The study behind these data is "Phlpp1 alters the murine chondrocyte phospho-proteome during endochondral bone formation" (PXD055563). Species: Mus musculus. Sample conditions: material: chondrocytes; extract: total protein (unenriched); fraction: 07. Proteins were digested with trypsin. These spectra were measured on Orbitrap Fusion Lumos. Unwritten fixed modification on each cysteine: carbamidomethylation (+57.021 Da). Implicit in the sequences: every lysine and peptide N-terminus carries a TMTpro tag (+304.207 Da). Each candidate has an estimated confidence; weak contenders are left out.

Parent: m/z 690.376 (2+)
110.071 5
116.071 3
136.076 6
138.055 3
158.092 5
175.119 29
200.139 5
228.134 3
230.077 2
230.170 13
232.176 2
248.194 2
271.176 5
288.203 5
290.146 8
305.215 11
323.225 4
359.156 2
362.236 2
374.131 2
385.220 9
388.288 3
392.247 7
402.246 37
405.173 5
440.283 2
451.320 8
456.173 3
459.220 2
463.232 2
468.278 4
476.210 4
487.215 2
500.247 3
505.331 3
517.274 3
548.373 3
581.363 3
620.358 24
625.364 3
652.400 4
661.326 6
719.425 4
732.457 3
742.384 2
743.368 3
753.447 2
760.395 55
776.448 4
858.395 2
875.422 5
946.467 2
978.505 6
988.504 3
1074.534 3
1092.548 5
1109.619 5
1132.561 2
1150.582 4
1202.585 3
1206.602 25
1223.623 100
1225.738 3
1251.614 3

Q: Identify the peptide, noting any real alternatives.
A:
  SLDVGSDNIR: 99%

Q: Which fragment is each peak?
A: y7 = 760.395 | y3 = 402.246 | y1 = 175.119 | b3 = 620.358 | whole tag = 305.215 | y3-NH3 = 385.220 | b1 = 392.247 | y6 = 661.326 | b7 = 978.505 | b8 = 1092.548 | y1-NH3 = 158.092 | internal NI-CO = 200.139 | y2 = 288.203 | y2-NH3 = 271.176 | y8 = 875.422 | b4 = 719.425 | b5 = 776.448 | b8-H2O = 1074.534 | internal NI = 228.134 | y4-NH3 = 500.247 | b2 = 505.331 | y7-NH3 = 743.368 | y4 = 517.274 | y9 = 988.504 | internal DN = 230.077 | internal GSDN = 374.131 | y7-H2O = 742.384 | internal DVGS = 359.156 | y8-NH3 = 858.395

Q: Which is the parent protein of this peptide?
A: Collagen alpha-3(VI) chain (Col6a3, E9PWQ3), residues 667 to 676.

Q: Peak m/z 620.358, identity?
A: m/z 620.358 corresponds to b3, i.e. the first 3 residues (SLD), charge 1+.